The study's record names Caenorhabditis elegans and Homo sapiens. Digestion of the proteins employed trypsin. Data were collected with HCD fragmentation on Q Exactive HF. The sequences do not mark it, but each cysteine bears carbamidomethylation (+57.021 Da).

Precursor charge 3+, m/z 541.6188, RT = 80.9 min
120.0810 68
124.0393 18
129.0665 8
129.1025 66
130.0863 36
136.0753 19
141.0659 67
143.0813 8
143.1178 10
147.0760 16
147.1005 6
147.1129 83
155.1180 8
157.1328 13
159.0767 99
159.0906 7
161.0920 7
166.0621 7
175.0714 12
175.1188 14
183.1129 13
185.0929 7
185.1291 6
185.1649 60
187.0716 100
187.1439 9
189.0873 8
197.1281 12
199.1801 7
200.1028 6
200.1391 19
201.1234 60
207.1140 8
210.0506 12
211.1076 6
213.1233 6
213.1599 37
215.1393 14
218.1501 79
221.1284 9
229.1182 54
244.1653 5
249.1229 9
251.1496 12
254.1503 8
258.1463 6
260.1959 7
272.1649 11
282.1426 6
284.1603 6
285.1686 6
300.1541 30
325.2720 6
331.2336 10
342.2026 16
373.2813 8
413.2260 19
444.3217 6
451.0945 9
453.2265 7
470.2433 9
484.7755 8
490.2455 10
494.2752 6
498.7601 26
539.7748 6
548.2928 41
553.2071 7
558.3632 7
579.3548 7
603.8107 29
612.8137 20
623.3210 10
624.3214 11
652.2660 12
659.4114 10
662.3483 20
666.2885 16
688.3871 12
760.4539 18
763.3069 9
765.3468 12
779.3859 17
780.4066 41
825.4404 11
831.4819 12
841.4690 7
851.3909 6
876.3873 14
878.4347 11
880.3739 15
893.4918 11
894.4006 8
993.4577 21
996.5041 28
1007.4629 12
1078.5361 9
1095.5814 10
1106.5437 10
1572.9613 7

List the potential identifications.
GEIVEVGNHDELIAK
Estimated confidence: 99%

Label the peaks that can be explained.
- y1-H2O, 129.1025
- y1-NH3, 130.0863
- y1, 147.1129
- int. IA-CO, 157.1328
- a2, 159.0767
- int. IA, 185.1291
- int. IV-CO, 185.1649
- b2, 187.0716
- y2-H2O, 200.1391
- y2-NH3, 201.1234
- int. VE-H2O, 211.1076
- int. IV, 213.1599
- y2, 218.1501
- int. VE, 229.1182
- a3, 272.1649
- b3-H2O, 282.1426
- b3, 300.1541
- y3, 331.2336
- int. EIV, 342.2026
- y7 2+, 413.2260
- y4, 444.3217
- y8 2+, 470.2433
- y9-NH3 2+, 490.2455
- y9 2+, 498.7601
- y10-NH3 2+, 539.7748
- y10 2+, 548.2928
- y11-H2O 2+, 603.8107
- y11 2+, 612.8137
- y12 2+, 662.3483
- y6, 688.3871
- y7, 825.4404
- y9, 996.5041
- y10, 1095.5814

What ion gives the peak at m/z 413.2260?
It is y7 2+ at m/z 413.2260: the last 7 residues (HDELIAK), charge 2+.

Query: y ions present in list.
y1, y2, y3, y4, y6, y7, y8, y9, y10, y11 and y12.